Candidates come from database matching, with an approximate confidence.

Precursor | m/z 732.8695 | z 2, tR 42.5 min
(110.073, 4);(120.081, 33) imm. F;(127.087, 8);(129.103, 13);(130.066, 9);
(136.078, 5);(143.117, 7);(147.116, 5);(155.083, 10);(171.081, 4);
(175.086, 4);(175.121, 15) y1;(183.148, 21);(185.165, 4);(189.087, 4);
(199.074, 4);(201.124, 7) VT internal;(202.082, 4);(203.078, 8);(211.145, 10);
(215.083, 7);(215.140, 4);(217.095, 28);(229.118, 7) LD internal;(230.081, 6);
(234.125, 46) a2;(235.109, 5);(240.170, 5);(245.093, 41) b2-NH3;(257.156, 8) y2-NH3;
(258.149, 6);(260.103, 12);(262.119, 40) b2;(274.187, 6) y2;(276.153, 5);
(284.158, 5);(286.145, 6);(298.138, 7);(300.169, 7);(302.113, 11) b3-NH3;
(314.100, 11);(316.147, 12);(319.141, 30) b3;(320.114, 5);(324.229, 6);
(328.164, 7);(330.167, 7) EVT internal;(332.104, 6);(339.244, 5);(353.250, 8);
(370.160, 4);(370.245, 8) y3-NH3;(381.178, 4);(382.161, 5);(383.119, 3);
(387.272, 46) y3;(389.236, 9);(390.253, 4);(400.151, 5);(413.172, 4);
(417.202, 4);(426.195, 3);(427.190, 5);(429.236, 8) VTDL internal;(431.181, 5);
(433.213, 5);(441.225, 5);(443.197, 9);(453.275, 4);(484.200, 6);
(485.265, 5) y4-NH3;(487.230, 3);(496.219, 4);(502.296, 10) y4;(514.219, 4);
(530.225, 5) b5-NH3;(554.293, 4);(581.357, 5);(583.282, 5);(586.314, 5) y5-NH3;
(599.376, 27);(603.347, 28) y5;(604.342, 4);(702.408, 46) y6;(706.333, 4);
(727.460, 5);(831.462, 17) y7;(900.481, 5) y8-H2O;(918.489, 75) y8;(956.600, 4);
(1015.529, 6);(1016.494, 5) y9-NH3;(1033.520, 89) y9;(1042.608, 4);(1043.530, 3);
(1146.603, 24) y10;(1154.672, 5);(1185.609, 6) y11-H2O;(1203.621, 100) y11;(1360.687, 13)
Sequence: NFGLDSEVTDLVR (99%)
PTMs: none
Molecular formula: C63H101N17O23
Share of listed intensity explained: 61%
Bond coverage: 11 of 12
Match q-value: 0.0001
Protein match: Carboxypeptidase D (CPD, G1SZF9)
Location: 586-598
Neutral mass: 1463.724 Da

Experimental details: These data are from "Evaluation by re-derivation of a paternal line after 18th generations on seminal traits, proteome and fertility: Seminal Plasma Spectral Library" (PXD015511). Sample: Oryctolagus cuniculus. The sample: strain: paternal line R; material: seminal plasma; extract: 1D SDS-PAGE gel slices, in-gel trypsin digest. Digestion enzyme: trypsin. Instrument | TripleTOF 5600.